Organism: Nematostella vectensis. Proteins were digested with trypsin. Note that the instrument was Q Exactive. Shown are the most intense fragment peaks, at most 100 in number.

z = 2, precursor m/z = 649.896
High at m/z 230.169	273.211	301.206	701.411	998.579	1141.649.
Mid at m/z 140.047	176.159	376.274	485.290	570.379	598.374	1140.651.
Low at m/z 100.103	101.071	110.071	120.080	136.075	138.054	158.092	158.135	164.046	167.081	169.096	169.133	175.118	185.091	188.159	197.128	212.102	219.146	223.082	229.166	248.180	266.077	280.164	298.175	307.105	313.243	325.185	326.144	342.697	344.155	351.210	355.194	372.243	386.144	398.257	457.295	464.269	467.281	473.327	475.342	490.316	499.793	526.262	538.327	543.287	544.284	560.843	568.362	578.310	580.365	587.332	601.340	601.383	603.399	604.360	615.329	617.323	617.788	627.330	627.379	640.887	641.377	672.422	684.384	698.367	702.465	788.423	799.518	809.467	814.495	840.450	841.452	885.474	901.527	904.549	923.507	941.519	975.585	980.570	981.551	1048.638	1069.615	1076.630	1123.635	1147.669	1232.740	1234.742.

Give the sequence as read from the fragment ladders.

Precursor m/z 649.896, charge 2+, neutral mass 1297.777 Da.

The y ladder begins at 19.018 (water plus a proton) and is read from the C-terminus:
y1 376.274: +357.256 = K(+229.16)
y2 490.316: +114.042 = N
y3 604.360: +114.044 = N
y4 701.411: +97.051 = P
y5 814.495: +113.084 = L/I
y6 901.527: +87.032 = S
y7 998.579: +97.052 = P
Difference between MH+ and the last y ion: 300.21 = A with the terminal +229.16

b series, reading in from the N-terminus, initial value a proton (1.007):
b1 301.206: +300.199 = A with the terminal +229.16
b2 398.257: +97.051 = P
b3 485.290: +87.033 = S
b4 598.374: +113.084 = L/I
b6 809.467: +211.093 = a gap that may be N + P (this step gives no order)
b7 923.507: +114.040 = N
Subtract the last b ion from the whole peptide (MH+, less water): 357.27 = K(+229.16)

The peptide in the match is (+229.16)-APSLPNNK(+229.16), at 1297.776 Da by calculation. The mass differences alone cannot distinguish L from I.

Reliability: 0.99
Interpreted peaks: PS-H2O internal = 167.081, PS internal = 185.091, PN internal = 212.102, whole tag = 230.169, a1 = 273.211, PSL-H2O internal = 280.164, PSL internal = 298.175, b1 = 301.206, LPN internal = 325.185, PNN internal = 326.144, y4-NH3²⁺ = 342.697, y4²⁺ = 351.210, y1 = 376.274, b2 = 398.257, a3 = 457.295, b3-H2O = 467.281, b3 = 485.290, y2 = 490.316, y7²⁺ = 499.793, a4 = 570.379, b4-H2O = 580.365, y3-NH3 = 587.332, b4 = 598.374, y3 = 604.360, prec-H2O²⁺ = 640.887, prec-NH3²⁺ = 641.377, y4-NH3 = 684.384, y4 = 701.411, b6 = 809.467, y5 = 814.495, y6 = 901.527, b7 = 923.507, y7-H2O = 980.570, y7-NH3 = 981.551, y7 = 998.579